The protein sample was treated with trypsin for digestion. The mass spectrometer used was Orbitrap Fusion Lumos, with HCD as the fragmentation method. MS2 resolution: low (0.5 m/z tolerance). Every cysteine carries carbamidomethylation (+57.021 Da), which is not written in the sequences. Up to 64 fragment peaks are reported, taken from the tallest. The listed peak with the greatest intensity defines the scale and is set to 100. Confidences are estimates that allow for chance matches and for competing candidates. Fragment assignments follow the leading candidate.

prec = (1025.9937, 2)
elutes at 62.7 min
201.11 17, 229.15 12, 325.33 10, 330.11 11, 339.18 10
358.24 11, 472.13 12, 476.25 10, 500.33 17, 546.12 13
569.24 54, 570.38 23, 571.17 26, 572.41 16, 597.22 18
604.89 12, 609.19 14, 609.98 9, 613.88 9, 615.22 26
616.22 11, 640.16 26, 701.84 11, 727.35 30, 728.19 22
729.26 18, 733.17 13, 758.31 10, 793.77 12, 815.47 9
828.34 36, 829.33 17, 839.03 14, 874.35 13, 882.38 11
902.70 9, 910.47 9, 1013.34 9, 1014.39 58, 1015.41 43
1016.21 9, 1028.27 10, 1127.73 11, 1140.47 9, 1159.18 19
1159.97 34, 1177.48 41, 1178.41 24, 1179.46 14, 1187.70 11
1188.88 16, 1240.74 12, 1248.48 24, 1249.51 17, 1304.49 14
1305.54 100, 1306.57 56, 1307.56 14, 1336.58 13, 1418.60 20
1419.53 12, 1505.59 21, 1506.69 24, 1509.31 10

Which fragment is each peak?
472.13 -> y4, 569.24 -> y5 +P, 640.16 -> y6 +A, 727.35 -> y7 +S, 828.34 -> y8 +T, 1014.39 -> y9 +W, 1177.48 -> y10 +Y, 1248.48 -> y11 +A, 1305.54 -> y12 +G, 1418.60 -> y13 +I, 1505.59 -> y14 +S, 229.15 -> b2 +DI, 330.11 -> b3 +T, 546.12 -> b5 +DT, 874.35 -> b9, 615.22 -> b6-H2O, 201.11 -> a2, 570.38 -> y5 13C, 616.22 -> b6-H2O 13C, 829.33 -> y8 13C, 1015.41 -> y9 13C, 1178.41 -> y10 13C, 1249.51 -> y11 13C, 1306.57 -> y12 13C, 1419.53 -> y13 13C, 1506.69 -> y14 13C

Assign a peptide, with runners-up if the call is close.
DITDTSIGAYWTSAPGMVR(+10)
Conf.: near certain